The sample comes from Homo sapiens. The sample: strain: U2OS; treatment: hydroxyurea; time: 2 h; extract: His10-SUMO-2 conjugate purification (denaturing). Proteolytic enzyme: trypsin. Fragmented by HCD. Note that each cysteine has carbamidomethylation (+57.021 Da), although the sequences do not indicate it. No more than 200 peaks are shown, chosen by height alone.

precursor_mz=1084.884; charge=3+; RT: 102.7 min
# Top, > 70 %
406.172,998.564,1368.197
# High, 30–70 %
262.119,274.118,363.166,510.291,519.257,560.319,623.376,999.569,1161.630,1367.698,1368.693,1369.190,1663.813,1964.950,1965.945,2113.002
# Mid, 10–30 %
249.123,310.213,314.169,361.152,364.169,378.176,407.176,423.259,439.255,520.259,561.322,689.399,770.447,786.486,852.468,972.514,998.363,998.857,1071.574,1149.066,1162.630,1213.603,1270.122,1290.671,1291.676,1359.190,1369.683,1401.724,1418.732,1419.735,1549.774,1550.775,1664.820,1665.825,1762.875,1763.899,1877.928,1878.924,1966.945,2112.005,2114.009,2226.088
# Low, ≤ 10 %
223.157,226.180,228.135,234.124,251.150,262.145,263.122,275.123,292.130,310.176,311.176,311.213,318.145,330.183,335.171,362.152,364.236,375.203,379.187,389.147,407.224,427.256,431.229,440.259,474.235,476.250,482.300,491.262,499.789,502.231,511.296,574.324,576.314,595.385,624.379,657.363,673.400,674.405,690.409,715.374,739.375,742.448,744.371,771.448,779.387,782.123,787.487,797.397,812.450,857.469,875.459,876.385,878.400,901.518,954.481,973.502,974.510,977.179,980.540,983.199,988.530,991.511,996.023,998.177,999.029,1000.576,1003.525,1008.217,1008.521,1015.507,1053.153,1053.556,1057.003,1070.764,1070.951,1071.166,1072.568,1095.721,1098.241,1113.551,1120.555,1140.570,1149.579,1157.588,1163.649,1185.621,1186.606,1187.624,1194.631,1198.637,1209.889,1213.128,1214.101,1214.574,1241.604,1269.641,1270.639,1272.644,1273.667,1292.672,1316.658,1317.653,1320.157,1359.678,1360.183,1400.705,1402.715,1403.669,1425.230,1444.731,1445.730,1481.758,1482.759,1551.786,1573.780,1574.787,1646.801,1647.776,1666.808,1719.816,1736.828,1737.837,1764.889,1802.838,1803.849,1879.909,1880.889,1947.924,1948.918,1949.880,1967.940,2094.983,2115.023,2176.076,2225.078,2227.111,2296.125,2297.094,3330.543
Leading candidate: [Carbamyl]-TFNLPVLEALFSDVNMQEYPDLIHIYK
Confidence in the match: firm, 99%
Intensity explained: 69%; Protein: Nuclear autoantigen Sp-100 (SP100, P23497); Taxon: Homo sapiens
Fragment ions:
406.172  b3
1368.197  y23++ isotope
998.564  y8
262.119  int. FN
1368.693  y23++ 2nd isotope
519.257  b4
1367.698  y23++
999.569  y8 isotope
510.291  int. PVLEA
274.118  b2-H2O
1965.945  y16 isotope
623.376  int. PVLEAL
560.319  y4
1161.630  y9
1663.813  y13
1369.190  y23++ 3rd isotope
2113.002  y17 isotope
1964.950  y16
1162.630  y9 isotope
439.255  int. PVLE
1664.820  y13 isotope
2112.005  y17
1290.671  y10
1291.676  y10 isotope
1966.945  y16 2nd isotope
786.486  y6
1549.774  y12
2114.009  y17 2nd isotope
1762.875  y14
1418.732  y11
407.176  b3 isotope
310.213  int. LPV
1877.928  y15
1665.825  y13 2nd isotope
1419.735  y11 isotope
1878.924  y15 isotope
561.322  y4 isotope
1550.775  y12 isotope
378.176  a3
314.169  int. LEA
689.399  int. PDLIHI
423.259  y3
520.259  b4 isotope
1359.190  y23-NH3++
2226.088  y18 isotope
511.296  int. PVLEA isotope
1000.576  y8 2nd isotope
673.400  y5
1967.940  y16 3rd isotope
2225.078  y18
310.176  y2
491.262  a4
1269.641  y21++
251.150  int. IH
292.130  b2
1948.918  y16-NH3 isotope
624.379  int. PVLEAL isotope
576.314  int. PDLIH
1947.924  y16-NH3
2094.983  y17-NH3
2115.023  y17 3rd isotope
275.123  b2-H2O isotope
440.259  int. PVLE isotope
234.124  int. FN-CO
1292.672  y10 2nd isotope
263.122  int. FN isotope
389.147  b3-NH3
375.203  int. FNL
1551.786  y12 2nd isotope
502.231  b4-NH3
1400.705  y11-H2O
223.157  int. IH-CO
787.487  y6 isotope
2296.125  y19
674.405  y5 isotope
499.789  y8++
427.256  int. LEAL
364.236  int. LIH
1646.801  y13-NH3
228.135  int. NL
715.374  b6
901.518  y7
311.213  int. LPV isotope